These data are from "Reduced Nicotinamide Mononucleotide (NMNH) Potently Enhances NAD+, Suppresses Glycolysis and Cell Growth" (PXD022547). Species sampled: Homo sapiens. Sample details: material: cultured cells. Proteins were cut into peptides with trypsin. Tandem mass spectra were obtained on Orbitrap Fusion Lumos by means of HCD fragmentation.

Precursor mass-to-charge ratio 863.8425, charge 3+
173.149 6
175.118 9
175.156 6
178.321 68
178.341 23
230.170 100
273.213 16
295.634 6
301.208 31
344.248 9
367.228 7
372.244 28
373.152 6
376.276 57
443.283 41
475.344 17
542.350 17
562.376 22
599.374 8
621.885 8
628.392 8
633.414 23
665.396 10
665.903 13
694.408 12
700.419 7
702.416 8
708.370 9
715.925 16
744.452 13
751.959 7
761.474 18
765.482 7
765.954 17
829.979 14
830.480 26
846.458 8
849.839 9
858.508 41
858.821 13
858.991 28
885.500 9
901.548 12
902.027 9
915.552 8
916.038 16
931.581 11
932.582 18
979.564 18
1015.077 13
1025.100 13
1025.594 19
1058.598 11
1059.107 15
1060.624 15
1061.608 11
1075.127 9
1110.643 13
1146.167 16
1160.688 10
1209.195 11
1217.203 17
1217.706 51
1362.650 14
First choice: [TMT6plex]-AAAVGTANK[TMT6plex]STVEGIQASVK[TMT6plex]
Confidence: 0.99
Modifications: a TMT 6/10/11-plex tag on the N-terminus, a TMT 6/10/11-plex tag on K9 and a TMT 6/10/11-plex tag on K20 | Theoretical neutral mass: 2588.5106 Da | Matched intensity: 47% | Bond coverage: 17 of 19 | Source protein: Vinculin (VCL, P18206) | Protein positions: 647-666 | Precursor neutral mass: 2588.506 Da | Order taken from the database: A7-N8, G14-I15
What each peak is: intact tag (230.170), a1+ (273.213), b1+ (301.208), a2+ (344.248), b2+ (372.244), y1+ (376.276), b3+ (443.283), y2+ (475.344), b4+ (542.350), y3+ (562.376), b5+ (599.374), b9++ (621.885), y4+ (633.414), b10++ (665.396), b10++ isotope (665.903), b6+ (700.419), b11++ (715.925), y5-NH3+ (744.452), y5+ (761.474), b13++ (829.979), b13++ isotope (830.480), b8+ (885.500), y7+ (931.581), y8+ (1060.624)